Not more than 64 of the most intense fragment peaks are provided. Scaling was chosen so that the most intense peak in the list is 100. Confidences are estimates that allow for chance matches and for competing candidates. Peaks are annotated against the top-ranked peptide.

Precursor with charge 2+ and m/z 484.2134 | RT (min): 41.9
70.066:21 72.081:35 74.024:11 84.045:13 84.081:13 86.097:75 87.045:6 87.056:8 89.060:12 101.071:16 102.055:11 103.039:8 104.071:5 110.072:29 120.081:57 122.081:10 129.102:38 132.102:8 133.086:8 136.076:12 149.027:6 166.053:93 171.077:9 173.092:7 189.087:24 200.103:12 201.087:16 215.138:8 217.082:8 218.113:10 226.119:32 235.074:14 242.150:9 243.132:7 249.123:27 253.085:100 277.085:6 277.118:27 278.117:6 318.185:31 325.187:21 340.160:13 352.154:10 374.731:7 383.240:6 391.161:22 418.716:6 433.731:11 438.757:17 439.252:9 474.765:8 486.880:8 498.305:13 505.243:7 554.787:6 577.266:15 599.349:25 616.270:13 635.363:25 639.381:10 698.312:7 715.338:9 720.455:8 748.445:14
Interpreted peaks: 166.053 = y1; 253.085 = y2; 352.154 = y3; 577.266 = y5; 277.118 = b2; 391.161 = b3; 616.270 = b5; 715.338 = b6; 189.087 = y2-CH4SO; 235.074 = y2-H2O; 698.312 = b6-NH3; 249.123 = a2; 325.187 = internal PQV; 340.160 = internal NPQ; 70.066 = imm. P; 72.081 = imm. V; 84.045 = imm. E-H2O; 87.056 = imm. N; 101.071 = imm. Q; 102.055 = imm. E; 120.081 = imm. F
Candidate: FENPQVSM(ox)
Reliability: very high, 99%
Also possible: none in contention
PTMs: oxidation on M8 | Molecular formula: C41H62N10O15S | Theoretical neutral mass: 966.4117 Da | Mass error: +0.6 ppm | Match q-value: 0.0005 | Protein: Armadillo repeat-containing protein 8 (ARMC8, Q8IUR7) | Organism: Homo sapiens | Measured neutral mass: 966.412 Da | Order not shown by the fragments: F1-E2, P4-Q5

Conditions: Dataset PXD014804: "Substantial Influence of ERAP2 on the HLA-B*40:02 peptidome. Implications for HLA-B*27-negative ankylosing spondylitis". Species: Homo sapiens. The sample: strain: HMy2.C1R transfected with HLA-B*40:02; material: B lymphoblastoid cells; extract: HLA class I-bound peptides (W6/32 immunoaffinity, acid elution). The experiment did not involve protease digestion of the sample. How were the spectra acquired? On Q Exactive, using HCD.